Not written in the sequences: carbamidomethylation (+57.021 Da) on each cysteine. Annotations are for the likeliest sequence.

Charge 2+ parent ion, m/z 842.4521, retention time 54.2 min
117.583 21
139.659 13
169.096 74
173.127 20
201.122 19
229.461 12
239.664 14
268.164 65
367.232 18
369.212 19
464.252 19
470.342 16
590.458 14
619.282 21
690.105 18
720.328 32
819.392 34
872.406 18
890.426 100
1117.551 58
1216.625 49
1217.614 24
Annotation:
619.282 y7+
720.328 y8+ +T
819.392 y9+ +V
890.426 y10+ +A
1117.551 y12+ +NI
1216.625 y13+ +V
201.122 b2+ +VT
369.212 b4+ +PA
872.406 y10-H2O+
173.127 a2+
169.096 int. PA
268.164 int. PAV
367.232 int. PAVV
Interpretation: VTPAVVNIAVTGGGEGSR, strong, 90%
PTMs: none | Theoretical neutral mass: 1682.8951 Da | Precursor error: -3.3 ppm | Explained intensity: 78% | Bonds covered: 8 of 17 | Observed mass: 1682.890 Da

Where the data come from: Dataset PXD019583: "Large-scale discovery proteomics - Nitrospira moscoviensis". Species sampled: Nitrospira moscoviensis. The enzyme used for digestion was trypsin. Data were collected on Q Exactive.